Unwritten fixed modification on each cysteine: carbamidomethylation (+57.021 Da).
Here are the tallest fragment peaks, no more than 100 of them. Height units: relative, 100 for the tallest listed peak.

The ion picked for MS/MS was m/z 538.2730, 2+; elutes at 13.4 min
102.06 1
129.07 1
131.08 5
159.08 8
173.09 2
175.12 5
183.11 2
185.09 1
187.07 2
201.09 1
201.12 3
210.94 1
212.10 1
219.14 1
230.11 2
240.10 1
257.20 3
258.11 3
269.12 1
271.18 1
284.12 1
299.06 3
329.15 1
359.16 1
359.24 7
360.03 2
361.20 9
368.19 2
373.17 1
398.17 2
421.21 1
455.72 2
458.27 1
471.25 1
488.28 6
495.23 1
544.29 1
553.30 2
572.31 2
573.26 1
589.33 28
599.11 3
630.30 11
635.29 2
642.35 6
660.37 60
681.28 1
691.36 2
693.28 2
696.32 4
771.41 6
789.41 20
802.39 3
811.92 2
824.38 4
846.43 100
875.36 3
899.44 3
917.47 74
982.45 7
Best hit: SAAGEATEALR (0.99)
Modified residues: none
Molecular formula: C43H74N14O18
Calculated mass: 1074.5306 Da
Precursor mass error: +0.8 ppm
Intensity explained: 80%
Protein: acetyl-CoA carboxytransferase (CHLRE_12g519100v5, A8J646)
Position in protein: 306-316
Organism: Chlamydomonas reinhardtii
Observed mass: 1074.531 Da
Peak assignments: 175.12 is y1 | 359.24 is y3 | 488.28 is y4 | 589.33 is y5 | 660.37 is y6 | 789.41 is y7 | 846.43 is y8 | 917.47 is y9 | 159.08 is b2 | 230.11 is b3 | 271.18 is y2-17 | 471.25 is y4-17 | 572.31 is y5-17 | 642.35 is y6-18 | 771.41 is y7-18 | 212.10 is b3-18 | 269.12 is b4-18 | 398.17 is b5-18 | 131.08 is a2 | 129.07 is internal AG | 173.09 is internal AT | 187.07 is internal GE | 201.09 is internal EA | 240.10 is internal AGE-18 | 258.11 is internal AGE | 329.15 is internal AAGE | 359.16 is internal GEAT | 102.06 is E immonium

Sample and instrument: The sample material stems from Chlamydomonas reinhardtii. Recorded for this sample: material: cells, membrane-enriched pellet; treatment: control (UV-B blocked); time: 16 h; medium: High Salt Medium. Proteolysis: trypsin. Spectra were acquired on Q Exactive HF.